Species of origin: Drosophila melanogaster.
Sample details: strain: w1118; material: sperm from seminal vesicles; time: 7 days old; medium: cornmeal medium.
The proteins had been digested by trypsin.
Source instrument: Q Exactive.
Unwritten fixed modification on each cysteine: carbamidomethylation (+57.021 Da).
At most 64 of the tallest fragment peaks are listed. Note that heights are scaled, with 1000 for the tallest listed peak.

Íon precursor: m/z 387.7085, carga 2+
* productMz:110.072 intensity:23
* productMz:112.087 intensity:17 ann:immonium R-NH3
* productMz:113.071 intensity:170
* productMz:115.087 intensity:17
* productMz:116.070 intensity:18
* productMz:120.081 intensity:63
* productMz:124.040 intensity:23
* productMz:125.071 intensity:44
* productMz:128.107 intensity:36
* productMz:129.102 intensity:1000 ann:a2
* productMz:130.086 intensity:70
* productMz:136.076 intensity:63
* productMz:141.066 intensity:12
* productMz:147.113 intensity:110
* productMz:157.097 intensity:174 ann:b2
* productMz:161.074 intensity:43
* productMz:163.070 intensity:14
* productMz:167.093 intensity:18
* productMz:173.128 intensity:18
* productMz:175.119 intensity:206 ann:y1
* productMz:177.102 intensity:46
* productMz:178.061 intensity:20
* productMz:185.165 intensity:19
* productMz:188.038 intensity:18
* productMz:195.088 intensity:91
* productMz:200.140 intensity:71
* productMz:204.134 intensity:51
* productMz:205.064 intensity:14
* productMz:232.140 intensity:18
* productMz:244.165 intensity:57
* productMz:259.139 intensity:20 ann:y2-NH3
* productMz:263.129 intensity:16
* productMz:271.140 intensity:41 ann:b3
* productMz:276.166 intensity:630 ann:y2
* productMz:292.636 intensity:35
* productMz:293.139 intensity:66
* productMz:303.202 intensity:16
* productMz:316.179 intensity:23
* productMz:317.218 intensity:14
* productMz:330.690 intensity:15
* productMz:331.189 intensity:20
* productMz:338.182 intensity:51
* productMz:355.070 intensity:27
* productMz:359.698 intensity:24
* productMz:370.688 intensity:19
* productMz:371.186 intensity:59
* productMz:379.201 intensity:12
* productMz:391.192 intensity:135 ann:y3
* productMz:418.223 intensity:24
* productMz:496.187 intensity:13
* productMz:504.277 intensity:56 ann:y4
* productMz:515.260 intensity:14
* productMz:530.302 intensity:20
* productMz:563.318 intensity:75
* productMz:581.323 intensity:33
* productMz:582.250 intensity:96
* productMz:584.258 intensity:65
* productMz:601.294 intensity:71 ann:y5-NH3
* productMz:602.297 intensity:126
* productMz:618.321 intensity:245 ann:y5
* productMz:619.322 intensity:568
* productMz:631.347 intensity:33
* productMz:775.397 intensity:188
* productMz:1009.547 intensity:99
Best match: GVNLDTR, secure
Modified residues: none
Formula: C31H55N11O12
Intensity explained: 47%
Backbone bonds with an ion: 5 of 6
Observed mass: 773.402 Da